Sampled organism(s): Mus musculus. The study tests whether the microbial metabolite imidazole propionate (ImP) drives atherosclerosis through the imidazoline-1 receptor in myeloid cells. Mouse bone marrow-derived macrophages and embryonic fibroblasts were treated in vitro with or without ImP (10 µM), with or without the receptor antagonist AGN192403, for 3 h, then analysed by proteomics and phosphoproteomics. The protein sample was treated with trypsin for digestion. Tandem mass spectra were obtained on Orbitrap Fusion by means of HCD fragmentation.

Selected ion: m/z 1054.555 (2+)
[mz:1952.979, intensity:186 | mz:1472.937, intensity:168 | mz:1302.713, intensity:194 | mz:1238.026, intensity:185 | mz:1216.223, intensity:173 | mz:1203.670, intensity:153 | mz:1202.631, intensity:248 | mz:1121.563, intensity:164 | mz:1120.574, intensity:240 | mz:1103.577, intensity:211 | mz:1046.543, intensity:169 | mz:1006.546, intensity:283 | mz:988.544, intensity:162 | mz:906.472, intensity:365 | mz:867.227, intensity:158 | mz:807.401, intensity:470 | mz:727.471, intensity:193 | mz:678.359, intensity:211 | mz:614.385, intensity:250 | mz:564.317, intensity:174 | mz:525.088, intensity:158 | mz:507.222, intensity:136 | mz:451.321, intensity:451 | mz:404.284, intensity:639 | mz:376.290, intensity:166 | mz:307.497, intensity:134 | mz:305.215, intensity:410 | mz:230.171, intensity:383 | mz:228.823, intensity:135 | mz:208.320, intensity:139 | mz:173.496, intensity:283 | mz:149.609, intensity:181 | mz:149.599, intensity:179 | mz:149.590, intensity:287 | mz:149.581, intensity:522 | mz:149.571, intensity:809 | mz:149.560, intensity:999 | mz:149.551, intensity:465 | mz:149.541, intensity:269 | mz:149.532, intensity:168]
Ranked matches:
* (tmtpro)-VC(cam)NEVVDTC(cam)LYK(tmtpro) - confident, 99%
Modifications: a TMTpro tag on the N-terminus, carbamidomethylation on C2, carbamidomethylation on C9 and a TMTpro tag on K12 | Elemental formula: C79[13C]14H152N18[15N]4O28S2 | Bonds covered: 10 of 11 | Organism: Mus musculus | Precursor neutral mass: 2107.095 Da | Order not shown by the fragments: T8-C9
Labelled peaks: 404.284 is b1; 807.401 is b4; 451.321 is y1; 305.215 is intact tag; 906.472 is b5; 614.385 is y2; 1202.631 is y7; 1120.574 is b7; 678.359 is b3; 1103.577 is y6; 727.471 is y3; 564.317 is b2; 376.290 is a1; 988.544 is y5